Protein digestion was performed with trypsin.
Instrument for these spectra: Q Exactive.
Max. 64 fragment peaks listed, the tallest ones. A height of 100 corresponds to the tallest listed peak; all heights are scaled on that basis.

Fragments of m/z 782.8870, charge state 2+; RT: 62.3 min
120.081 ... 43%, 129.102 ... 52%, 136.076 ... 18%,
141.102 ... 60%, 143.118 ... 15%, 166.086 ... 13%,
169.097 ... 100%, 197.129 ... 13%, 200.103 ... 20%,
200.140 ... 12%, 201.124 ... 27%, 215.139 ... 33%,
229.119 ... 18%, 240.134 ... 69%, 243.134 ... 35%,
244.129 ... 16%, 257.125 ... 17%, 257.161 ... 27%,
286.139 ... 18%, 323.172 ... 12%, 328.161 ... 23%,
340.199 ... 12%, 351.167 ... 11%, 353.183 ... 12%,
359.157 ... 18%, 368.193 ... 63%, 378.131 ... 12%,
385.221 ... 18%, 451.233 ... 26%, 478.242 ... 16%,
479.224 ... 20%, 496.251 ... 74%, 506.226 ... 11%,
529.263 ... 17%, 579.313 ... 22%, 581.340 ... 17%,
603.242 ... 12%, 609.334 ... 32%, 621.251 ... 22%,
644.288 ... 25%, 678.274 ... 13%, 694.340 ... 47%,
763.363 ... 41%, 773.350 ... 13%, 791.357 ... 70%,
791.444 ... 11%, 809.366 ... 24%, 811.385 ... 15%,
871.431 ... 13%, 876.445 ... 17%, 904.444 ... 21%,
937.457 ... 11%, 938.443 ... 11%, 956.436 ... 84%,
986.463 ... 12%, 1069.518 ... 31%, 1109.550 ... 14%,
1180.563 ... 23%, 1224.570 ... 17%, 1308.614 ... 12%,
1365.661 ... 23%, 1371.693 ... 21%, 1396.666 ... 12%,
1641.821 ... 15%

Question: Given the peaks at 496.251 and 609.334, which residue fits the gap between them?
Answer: Spacing 113.083 -> leucine or isoleucine (L/I), residue mass 113.084.

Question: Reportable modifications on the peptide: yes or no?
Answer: No, there is none to report.

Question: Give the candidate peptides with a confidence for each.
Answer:
  PAAQQIFDDKDGLF 99%

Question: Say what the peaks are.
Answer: b2 at 169.097, y8 at 956.436, b5 at 496.251, y7-H2O at 791.357, b3 at 240.134, b4 at 368.193, a2 at 141.102, y6 at 694.340, imm F at 120.081, b6 at 609.334, y9 at 1069.518, y7 at 809.366, internal-AQQ at 328.161, y5 at 579.313, internal-AQ at 200.103, b5-NH3 at 479.224, internal-DDK at 359.157, internal-DGL at 286.139, internal-QQ at 257.125, a6 at 581.340, internal-DK at 244.129, b5-H2O at 478.242, b8 at 871.431, y1 at 166.086, internal-FDD at 378.131, a4 at 340.199, b9 at 986.463, y12 at 1396.666, y11-NH3 at 1308.614, internal-FDDK at 506.226, b4-NH3 at 351.167

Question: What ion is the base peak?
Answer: m/z: 169.097 | Ion: b2 | Description: the first 2 residues (PA), charge 1+